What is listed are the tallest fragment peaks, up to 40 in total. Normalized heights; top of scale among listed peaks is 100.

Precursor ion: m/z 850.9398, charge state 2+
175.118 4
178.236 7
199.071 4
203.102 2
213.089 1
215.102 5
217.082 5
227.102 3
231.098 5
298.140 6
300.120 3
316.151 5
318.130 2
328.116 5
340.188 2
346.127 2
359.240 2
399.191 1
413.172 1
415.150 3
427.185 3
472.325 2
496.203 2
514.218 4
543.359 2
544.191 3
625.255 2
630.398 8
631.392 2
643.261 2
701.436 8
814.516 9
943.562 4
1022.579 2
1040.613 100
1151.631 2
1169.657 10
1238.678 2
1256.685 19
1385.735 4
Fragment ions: 175.12: y1, 359.24: y3, 472.33: y4, 543.36: y5, 630.40: y6, 701.44: y7, 814.52: y8, 943.56: y9, 1040.61: y10, 1169.66: y11, 1256.69: y12, 1385.74: y13, 215.10: b2, 316.15: b3, 1151.63: y11-H2O, 1238.68: y12-H2O, 298.14: b3-H2O, 427.19: b4-H2O, 514.22: b5-H2O, 643.26: b6-H2O, 199.07: int. DT-H2O, 203.10: int. TE-CO, 213.09: int. TE-H2O, 217.08: int. DT, 227.10: int. EP, 231.10: int. TE, 300.12: int. TES-H2O, 318.13: int. TES, 328.12: int. DTE-H2O, 340.19: int. PEL, 346.13: int. DTE
Proposed peptides:
1) VDTESEPELASALAIR, probability 99%
Mods: none
Molecular formula: C72H121N19O28
Theoretical neutral mass: 1699.8628 Da
Error: +1.3 ppm
Intensity explained: 91%
From protein: Uncharacterized protein (I4F81_003473, A0ACC3BSI3)
Protein positions: 302-317
Order not fixed by the main ion series: V1-D2, A14-I15

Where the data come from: The sample originates from Pyropia haitanensis. The sample: material: thalli; treatment: desiccation to 5% relative water content. Proteins were proteolysed with trypsin. Fragmentation was carried out by HCD, with Orbitrap Fusion Lumos as the instrument.